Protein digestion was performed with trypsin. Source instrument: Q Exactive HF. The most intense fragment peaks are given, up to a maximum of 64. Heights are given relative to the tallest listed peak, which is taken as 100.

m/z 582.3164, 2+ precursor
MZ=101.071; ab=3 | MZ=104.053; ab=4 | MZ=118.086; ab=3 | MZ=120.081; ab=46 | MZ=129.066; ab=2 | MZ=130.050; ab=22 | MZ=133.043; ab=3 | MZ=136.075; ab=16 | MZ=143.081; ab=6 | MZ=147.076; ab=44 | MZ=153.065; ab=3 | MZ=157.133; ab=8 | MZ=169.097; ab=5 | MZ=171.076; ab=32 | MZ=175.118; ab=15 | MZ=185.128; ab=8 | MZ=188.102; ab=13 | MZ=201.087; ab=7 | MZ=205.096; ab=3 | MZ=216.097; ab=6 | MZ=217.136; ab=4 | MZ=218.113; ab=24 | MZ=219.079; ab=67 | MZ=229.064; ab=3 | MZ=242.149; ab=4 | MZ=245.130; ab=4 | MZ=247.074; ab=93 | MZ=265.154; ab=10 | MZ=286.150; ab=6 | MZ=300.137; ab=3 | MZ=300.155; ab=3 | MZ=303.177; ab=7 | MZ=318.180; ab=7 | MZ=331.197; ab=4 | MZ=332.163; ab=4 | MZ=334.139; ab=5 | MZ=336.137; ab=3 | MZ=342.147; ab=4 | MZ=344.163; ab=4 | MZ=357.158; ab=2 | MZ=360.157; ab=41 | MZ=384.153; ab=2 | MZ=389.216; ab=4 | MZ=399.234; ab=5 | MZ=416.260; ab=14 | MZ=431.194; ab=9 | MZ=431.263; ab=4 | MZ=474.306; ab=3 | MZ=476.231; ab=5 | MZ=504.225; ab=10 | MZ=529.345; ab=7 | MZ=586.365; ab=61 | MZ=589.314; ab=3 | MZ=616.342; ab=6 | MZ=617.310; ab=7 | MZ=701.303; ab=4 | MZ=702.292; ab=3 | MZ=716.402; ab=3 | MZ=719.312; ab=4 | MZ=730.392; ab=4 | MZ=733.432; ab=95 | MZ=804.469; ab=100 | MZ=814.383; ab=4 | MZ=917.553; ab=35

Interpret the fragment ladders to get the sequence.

With a charge of 2+, the precursor at m/z 582.3164 amounts to 1162.618 Da as a neutral molecule.

The y ladder begins at 19.018 (water plus a proton) and is read from the C-terminus:
y1 175.118: +156.100 = R
y2 303.177: +128.059 = Q
y3 416.260: +113.083 = L/I
y4 529.345: +113.085 = L/I
y5 586.365: +57.020 = G
y6 733.432: +147.067 = F
y7 804.469: +71.037 = A
y8 917.553: +113.084 = L/I
Delta mass, final y ion to intact peptide (MH+): 246.07 = tentatively D + M, order unknown

b fragments, read from the N-terminus, starting with one proton (1.007):
b2 247.074: +246.067 = tentatively D + M, order unknown
b3 360.157: +113.083 = L/I
b4 431.194: +71.037 = A

Result: {246.067}LAFGLLQR, incomplete where a mass is shown. Leu and Ile weigh the same, so both are written L.

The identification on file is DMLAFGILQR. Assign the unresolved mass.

Gap 246.067 -> DM (246.067)
Calculated mass 1162.617 Da; observed 1162.618 Da.

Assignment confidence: 99%
Peak assignments: 175.118 (y1 +R), 303.177 (y2 +Q), 416.260 (y3 +L), 529.345 (y4 +I), 586.365 (y5 +G), 733.432 (y6 +F), 804.469 (y7 +A), 917.553 (y8 +L), 247.074 (b2 +DM), 360.157 (b3 +L), 431.194 (b4 +A), 286.150 (y2-NH3), 399.234 (y3-NH3), 716.402 (y6-NH3), 229.064 (b2-H2O), 342.147 (b3-H2O), 219.079 (a2), 332.163 (a3), 157.133 (internal LA-CO), 185.128 (internal LA), 205.096 (internal FG), 217.136 (internal ML-CO), 242.149 (internal LQ), 245.130 (internal ML), 318.180 (internal FGI), 389.216 (internal LAFG), 431.263 (internal FGIL), 101.071 (imm. Q), 104.053 (imm. M), 120.081 (imm. F)